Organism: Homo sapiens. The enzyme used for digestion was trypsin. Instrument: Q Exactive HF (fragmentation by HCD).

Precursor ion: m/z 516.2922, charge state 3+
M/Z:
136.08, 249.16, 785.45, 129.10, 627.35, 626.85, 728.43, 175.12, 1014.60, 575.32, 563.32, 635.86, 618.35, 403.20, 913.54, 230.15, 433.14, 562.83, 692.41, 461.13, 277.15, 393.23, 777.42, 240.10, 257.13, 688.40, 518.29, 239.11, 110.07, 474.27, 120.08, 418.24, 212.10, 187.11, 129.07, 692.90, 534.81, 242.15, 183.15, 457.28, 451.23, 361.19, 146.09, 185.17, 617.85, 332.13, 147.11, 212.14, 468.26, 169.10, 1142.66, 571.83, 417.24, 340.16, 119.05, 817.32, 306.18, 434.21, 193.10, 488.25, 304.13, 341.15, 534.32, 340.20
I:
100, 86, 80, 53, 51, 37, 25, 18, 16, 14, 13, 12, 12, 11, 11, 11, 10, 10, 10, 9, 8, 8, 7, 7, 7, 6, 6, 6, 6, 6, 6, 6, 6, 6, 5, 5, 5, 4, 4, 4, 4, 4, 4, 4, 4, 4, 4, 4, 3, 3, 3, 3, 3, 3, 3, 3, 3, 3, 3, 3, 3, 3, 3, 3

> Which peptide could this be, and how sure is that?
* YIQQTKPLTLE(+57.02)R (very likely)

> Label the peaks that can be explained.
y1 (175.12) | y2 (361.19) | y3 (474.27) | y4 (575.32) | y5 (688.40) | y6 (785.45) | y6^2+ (393.23) | y7 (913.54) | y7^2+ (457.28) | y8 (1014.60) | y9 (1142.66) | y9^2+ (571.83) | y10^2+ (635.86) | y11^2+ (692.41) | b2 (277.15) | y9-H2O^2+ (562.83) | y9-NH3^2+ (563.32) | y10-H2O^2+ (626.85) | y10-NH3^2+ (627.35) | a2 (249.16) | int. TK-H2O (212.14) | int. TK (230.15) | int. IQ (242.15) | int. QQ (257.13) | imm Y (136.08)

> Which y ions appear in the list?
y1, y2, y3, y4, y5, y6, y7, y8, y9, y10 and y11.